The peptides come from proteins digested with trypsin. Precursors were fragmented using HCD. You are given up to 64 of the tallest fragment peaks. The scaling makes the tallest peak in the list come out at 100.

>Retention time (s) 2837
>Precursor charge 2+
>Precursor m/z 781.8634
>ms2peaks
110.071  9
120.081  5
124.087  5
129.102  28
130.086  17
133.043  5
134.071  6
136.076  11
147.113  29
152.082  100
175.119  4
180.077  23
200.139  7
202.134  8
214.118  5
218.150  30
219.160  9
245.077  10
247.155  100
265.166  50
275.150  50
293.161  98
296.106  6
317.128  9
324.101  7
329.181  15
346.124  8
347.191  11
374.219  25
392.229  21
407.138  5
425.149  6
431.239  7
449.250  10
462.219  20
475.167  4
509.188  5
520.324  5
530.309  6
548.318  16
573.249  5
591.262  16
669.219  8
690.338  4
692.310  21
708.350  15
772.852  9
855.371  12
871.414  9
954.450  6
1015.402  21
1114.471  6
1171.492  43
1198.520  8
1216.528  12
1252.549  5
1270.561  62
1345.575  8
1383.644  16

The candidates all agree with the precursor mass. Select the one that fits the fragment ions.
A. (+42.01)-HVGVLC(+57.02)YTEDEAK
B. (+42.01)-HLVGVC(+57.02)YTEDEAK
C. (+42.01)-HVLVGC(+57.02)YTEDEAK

B
b and y ion matches: 15 for A, 21 for B and 17 for C.

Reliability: 0.99
Explained peaks: 147.113 is y1, 218.150 is y2, 347.191 is y3, 462.219 is y4, 591.262 is y5, 692.310 is y6, 855.371 is y7, 1015.402 is y8, 1114.471 is y9, 1171.492 is y10, 1270.561 is y11, 1383.644 is y12, 180.077 is b1, 293.161 is b2, 392.229 is b3, 449.250 is b4, 548.318 is b5, 708.350 is b6, 871.414 is b7, 1216.528 is b10, 1345.575 is b11, 129.102 is y1-H2O, 130.086 is y1-NH3, 200.139 is y2-H2O, 329.181 is y3-H2O, 573.249 is y5-H2O, 1252.549 is y11-H2O, 275.150 is b2-H2O, 374.219 is b3-H2O, 431.239 is b4-H2O, 530.309 is b5-H2O, 690.338 is b6-H2O, 954.450 is b8-H2O, 1198.520 is b10-H2O, 152.082 is a1, 265.166 is a2, 520.324 is a5, 772.852 is p-H2O^2+, 245.077 is internal ED, 296.106 is internal C(+57.02)Y-CO, 317.128 is internal GVC(+57.02), 324.101 is internal C(+57.02)Y, 346.124 is internal TED, 407.138 is internal C(+57.02)YT-H2O, 425.149 is internal C(+57.02)YT, 475.167 is internal TEDE, 509.188 is internal YTED, 110.071 is imm. H, 133.043 is imm. C(cam), 136.076 is imm. Y